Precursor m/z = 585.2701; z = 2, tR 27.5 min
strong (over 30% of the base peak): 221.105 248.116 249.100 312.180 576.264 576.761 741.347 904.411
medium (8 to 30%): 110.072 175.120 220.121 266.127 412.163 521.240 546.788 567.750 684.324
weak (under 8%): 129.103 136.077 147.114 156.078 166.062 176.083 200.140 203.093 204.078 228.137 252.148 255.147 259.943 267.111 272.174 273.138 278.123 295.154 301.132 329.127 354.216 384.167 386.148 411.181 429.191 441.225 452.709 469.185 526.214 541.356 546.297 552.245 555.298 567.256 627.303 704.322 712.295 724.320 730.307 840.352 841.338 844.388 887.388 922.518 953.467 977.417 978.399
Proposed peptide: QHYGGWEHR
Probability correct: 99%
Mass error: +8.0 ppm
Protein's organism: Homo sapiens
Observed mass: 1168.526 Da
Stretches of unproven order: none
Peaks accounted for:
mz,ion
110.072,imm H
136.077,imm Y
175.120,y1
248.116,b2-H2O
249.100,b2-NH3
266.127,b2
267.111,int. EH
273.138,int. HY-CO
295.154,y2-NH3
301.132,int. HY
312.180,y2
411.181,b3-H2O
412.163,b3-NH3
429.191,b3
441.225,y3
452.709,y7²⁺
469.185,b4-NH3
521.240,y8²⁺
576.264,parent-H2O²⁺
576.761,parent-NH3²⁺
627.303,y4
684.324,y5
724.320,y6-NH3
741.347,y6
840.352,b7-H2O
841.338,b7-NH3
887.388,y7-NH3
904.411,y7
978.399,b8-NH3

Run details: Sample species: Homo sapiens. Fragmentation type: HCD.